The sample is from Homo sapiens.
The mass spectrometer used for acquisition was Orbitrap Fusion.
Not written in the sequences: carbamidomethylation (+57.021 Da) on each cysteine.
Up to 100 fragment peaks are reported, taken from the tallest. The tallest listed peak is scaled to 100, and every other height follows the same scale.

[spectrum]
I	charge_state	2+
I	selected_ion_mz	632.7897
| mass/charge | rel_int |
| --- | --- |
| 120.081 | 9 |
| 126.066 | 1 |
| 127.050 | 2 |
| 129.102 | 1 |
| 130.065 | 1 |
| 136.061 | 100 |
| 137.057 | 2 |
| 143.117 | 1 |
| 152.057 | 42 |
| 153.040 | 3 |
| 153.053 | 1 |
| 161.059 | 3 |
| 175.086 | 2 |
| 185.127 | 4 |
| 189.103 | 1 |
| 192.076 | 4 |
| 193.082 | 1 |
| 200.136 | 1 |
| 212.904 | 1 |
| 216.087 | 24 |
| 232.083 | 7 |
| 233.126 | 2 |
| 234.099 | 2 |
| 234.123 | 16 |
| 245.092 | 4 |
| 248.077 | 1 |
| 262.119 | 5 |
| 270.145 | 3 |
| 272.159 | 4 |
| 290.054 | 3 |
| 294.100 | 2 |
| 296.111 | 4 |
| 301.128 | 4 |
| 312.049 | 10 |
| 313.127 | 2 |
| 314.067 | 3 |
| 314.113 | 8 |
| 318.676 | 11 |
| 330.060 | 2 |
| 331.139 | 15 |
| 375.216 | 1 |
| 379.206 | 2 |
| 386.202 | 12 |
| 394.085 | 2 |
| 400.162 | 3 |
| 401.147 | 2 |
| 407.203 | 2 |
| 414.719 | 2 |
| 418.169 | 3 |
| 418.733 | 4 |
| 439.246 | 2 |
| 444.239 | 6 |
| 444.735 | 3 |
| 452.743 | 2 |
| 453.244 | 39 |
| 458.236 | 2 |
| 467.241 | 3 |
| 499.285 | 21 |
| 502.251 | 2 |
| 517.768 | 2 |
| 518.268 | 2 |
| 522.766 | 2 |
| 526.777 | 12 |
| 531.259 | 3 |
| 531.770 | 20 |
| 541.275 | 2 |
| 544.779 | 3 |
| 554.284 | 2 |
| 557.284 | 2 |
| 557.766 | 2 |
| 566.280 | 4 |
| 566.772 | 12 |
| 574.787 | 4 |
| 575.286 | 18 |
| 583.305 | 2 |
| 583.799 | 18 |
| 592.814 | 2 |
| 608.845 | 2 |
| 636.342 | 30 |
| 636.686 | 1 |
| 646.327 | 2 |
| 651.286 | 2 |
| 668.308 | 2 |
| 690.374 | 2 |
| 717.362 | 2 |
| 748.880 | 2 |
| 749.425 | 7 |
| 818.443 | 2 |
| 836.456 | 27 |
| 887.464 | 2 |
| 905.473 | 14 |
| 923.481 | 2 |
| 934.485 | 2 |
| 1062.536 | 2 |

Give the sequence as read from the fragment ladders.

Precursor m/z 632.7897, charge 2+, neutral mass 1263.565 Da.

y ions: C-terminus first, starting mass water plus a proton (19.018):
y1 185.127: +166.109 = R(+10.01)
y2 272.159: +87.032 = S
y3 386.202: +114.043 = N
y4 499.285: +113.083 = L/I
y5 636.342: +137.057 = H
y6 749.425: +113.083 = L/I
y7 836.456: +87.031 = S
Beyond the last y ion, up to the whole peptide (MH+): 428.12 = a gap of unknown composition

What the steps support is <gap 428.12>SLHLNSR(+10); they leave the rest open. L stands for leucine or isoleucine, which have the same mass.

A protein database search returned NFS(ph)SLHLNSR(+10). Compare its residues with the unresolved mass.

428.12 = NFS(ph) (calculated 428.110)
Whole peptide: calculated 1263.564 Da, measured 1263.565.

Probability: 99%
Marked peaks: 453.24 = y8-H3PO4²⁺, 636.34 = y5, 836.46 = y7, 499.29 = y4, 583.80 = precursor-H3PO4²⁺, 234.12 = a2, 331.14 = b3-H3PO4, 905.47 = y8-H3PO4, 386.20 = y3, 526.78 = y9-H3PO4²⁺, 318.68 = y5²⁺, 120.08 = imm F, 749.43 = y6, 262.12 = b2, 418.73 = y7²⁺, 272.16 = y2, 185.13 = y1, 245.09 = b2-NH3, 418.17 = b4-H3PO4, 531.26 = b5-H3PO4, 818.44 = y7-H2O, 668.31 = b6-H3PO4, 375.22 = y6²⁺